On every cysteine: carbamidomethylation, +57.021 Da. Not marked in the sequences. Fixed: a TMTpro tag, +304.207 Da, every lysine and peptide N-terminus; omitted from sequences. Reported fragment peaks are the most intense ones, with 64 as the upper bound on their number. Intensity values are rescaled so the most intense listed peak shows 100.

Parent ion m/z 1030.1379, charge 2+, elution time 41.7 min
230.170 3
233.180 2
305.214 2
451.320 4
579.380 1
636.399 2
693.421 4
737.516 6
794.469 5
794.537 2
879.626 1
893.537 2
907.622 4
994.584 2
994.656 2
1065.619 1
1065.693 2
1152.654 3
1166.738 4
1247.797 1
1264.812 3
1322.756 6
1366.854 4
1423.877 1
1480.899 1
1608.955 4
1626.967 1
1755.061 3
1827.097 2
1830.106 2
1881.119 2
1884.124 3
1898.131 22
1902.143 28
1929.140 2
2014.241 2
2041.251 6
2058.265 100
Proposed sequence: KGLSATVTGGQK
Reliability: firm
Other candidates: nothing close
Mods: only the fixed ones; Monoisotopic mass: 2058.2619 Da; Precursor mass error: -0.3 ppm; Cleavages seen: 11 of 11; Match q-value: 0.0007; Observed mass: 2058.261 Da; Residues the ladder does not order: none
Matched peaks:
- 305.21: tag ion
- 451.32: y1
- 579.38: y2
- 636.40: y3
- 693.42: y4
- 737.52: b1
- 794.47: y5
- 794.54: b2
- 879.63: a3
- 893.54: y6
- 907.62: b3
- 994.58: y7
- 994.66: b4
- 1065.62: y8
- 1065.69: b5
- 1152.65: y9
- 1166.74: b6
- 1247.80: b7-H2O
- 1322.76: y11
- 1366.85: b8
- 1423.88: b9
- 1480.90: b10
- 1608.96: b11

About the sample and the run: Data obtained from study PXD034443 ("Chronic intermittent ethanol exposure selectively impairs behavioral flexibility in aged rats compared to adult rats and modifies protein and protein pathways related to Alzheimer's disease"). Sampled organism(s): Rattus norvegicus. The peptides result from digestion with trypsin. Instrument = Q Exactive HF.